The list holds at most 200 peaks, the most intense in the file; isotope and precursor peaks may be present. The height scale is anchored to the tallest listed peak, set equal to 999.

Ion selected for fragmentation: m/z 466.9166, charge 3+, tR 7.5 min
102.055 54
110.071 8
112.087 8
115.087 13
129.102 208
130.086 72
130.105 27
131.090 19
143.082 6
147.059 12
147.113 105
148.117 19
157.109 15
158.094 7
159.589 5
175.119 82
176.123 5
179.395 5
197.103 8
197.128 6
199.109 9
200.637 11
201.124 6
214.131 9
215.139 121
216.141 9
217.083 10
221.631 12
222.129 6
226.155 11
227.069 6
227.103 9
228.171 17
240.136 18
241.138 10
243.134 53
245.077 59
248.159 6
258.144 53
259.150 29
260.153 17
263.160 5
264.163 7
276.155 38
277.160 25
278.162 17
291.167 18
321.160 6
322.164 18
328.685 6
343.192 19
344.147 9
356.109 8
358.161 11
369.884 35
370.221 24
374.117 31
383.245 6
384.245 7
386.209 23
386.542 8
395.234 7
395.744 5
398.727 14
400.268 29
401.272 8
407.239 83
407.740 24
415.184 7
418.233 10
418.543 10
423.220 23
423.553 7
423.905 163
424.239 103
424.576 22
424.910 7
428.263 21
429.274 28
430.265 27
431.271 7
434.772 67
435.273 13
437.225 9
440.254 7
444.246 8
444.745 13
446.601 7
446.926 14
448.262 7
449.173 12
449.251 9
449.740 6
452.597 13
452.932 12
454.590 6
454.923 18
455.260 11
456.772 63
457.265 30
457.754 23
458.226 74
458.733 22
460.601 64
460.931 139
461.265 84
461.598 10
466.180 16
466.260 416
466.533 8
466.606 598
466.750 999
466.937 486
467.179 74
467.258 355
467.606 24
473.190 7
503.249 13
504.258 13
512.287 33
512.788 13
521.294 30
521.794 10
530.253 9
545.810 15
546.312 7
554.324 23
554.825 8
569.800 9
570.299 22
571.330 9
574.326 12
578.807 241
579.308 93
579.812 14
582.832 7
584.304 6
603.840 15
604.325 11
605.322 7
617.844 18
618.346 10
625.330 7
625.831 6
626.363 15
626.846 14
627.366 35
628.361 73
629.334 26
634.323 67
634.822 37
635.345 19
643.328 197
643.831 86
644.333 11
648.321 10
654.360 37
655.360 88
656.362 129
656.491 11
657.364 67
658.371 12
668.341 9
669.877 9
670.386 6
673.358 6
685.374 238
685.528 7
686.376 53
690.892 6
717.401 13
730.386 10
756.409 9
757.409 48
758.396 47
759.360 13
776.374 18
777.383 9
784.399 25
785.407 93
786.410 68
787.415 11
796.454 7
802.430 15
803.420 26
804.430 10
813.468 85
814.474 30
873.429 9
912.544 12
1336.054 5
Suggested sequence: LEDEVKGGGNPKR 0.99
Modifications: none
Elemental formula: C58H99N19O21
Precursor error: +1.2 ppm
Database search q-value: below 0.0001
Taxon: Akkermansia muciniphila
Precursor neutral mass: 1397.728 Da
Order not shown by the fragments: G9-N10, P11-K12
What each peak is:
ion	m/z
y11++	578.807
y7	685.374
y12++	643.328
a2	215.139
y11++ M+1	579.308
y12++ M+1	643.831
y8	813.468
y8++	407.239
y1	175.119
y12-H2O++	634.323
y9++	456.772
immonium E	102.055
b2	243.134
y7 M+1	686.376
y12-H2O++ M+1	634.822
y10-H2O++	512.287
internal EDE	374.117
y10++	521.294
y8 M+1	814.474
y3	400.268
y8++ M+1	407.740
y11+++	386.209
y11-NH3++	570.299
y7++	343.192
y1-H2O	157.109
y8-NH3++	398.727
y11++ M+2	579.812
y10-H2O++ M+1	512.788
y9	912.544
b3	358.161
y3++	200.637
y12++ M+2	644.333
y10++ M+1	521.794
internal DEV	344.147
y7-NH3	668.341
a2 M+1	216.141
y5	571.330
y11-H2O++	569.800
y3 M+1	401.272
y11+++ M+1	386.542
immonium R-NH3	112.087
internal EDE-H2O	356.109
internal EDEV	473.190
y1-NH3	158.094
y9-NH3++	448.262
y1 M+1	176.123

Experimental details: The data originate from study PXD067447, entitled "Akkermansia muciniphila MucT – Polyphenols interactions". Source species: Akkermansia muciniphila ATCC BAA-835. Sample details: strain: MucT (ATCC BAA-835); material: cells; medium: basal medium; treatment: vehicle control; time: 21 h. Peptides were produced with trypsin as the protease. The spectra come from Orbitrap Exploris 480, and fragmentation was by HCD.